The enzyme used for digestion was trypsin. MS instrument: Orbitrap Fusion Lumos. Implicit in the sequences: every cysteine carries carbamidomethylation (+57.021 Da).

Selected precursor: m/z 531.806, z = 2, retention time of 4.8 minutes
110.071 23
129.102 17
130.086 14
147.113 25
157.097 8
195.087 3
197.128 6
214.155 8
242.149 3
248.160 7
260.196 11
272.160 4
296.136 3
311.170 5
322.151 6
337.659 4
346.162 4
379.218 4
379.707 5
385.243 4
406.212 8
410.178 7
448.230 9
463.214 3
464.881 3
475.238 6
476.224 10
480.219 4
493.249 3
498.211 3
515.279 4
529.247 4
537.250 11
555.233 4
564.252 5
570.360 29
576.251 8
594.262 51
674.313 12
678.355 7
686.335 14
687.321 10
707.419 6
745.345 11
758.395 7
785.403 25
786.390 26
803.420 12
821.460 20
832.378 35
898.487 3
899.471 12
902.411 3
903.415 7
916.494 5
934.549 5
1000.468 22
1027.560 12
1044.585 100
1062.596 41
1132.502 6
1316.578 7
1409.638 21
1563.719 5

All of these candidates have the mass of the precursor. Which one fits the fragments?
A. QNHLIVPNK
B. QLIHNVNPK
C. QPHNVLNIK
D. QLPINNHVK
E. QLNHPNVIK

Answer: E

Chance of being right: 0.99
Fragment matches: precursor at 1062.60, y5 at 570.36, b7-17 at 786.39, y1 at 147.11, b7-18 at 785.40, H immonium at 110.07, y7 at 821.46, y1-18 at 129.10, b6-18 at 686.34, y1-17 at 130.09, b8-17 at 899.47, b7 at 803.42, y2 at 260.20, b4-17 at 476.22, b6-17 at 687.32, internal HPNV at 448.23, a2 at 214.16, b4-18 at 475.24, y6 at 707.42, b8 at 916.49, internal PNV at 311.17, y8 at 934.55, b8-18 at 898.49, b2 at 242.15, b4 at 493.25